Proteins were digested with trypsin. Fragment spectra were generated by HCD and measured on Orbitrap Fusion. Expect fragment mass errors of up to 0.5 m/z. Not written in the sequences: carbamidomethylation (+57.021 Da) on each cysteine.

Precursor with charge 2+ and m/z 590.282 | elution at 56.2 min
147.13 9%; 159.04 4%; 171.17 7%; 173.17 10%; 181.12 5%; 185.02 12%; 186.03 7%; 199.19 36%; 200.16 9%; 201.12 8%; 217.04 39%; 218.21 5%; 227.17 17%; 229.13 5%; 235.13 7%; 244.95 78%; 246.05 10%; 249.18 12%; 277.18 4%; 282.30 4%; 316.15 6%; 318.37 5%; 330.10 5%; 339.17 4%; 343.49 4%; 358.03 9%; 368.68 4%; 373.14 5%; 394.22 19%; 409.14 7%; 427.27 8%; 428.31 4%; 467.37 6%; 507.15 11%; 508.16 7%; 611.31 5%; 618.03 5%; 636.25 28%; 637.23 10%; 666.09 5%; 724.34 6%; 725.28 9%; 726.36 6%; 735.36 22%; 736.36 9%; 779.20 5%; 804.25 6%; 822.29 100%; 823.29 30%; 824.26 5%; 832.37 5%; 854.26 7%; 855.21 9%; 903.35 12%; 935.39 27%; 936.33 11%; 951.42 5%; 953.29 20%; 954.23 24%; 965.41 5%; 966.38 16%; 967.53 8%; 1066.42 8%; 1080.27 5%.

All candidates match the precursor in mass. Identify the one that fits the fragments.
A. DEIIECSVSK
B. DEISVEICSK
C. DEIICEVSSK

Select B (DEISVEICSK). The b and y ion matches total 5 for A, 11 for B and 5 for C.

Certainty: 0.99
Peak labels: 822.29 -> y7 | 244.95 -> b2 | 217.04 -> a2 | 823.29 -> y7 iso1 | 636.25 -> y5 | 935.39 -> y8 | 735.36 -> y6 | 394.22 -> y3 | 507.15 -> y4 | 936.33 -> y8 iso1 | 637.23 -> y5 iso1 | 358.03 -> b3 | 147.13 -> y1 | 736.36 -> y6 iso1 | 804.25 -> y7-H2O | 330.10 -> a3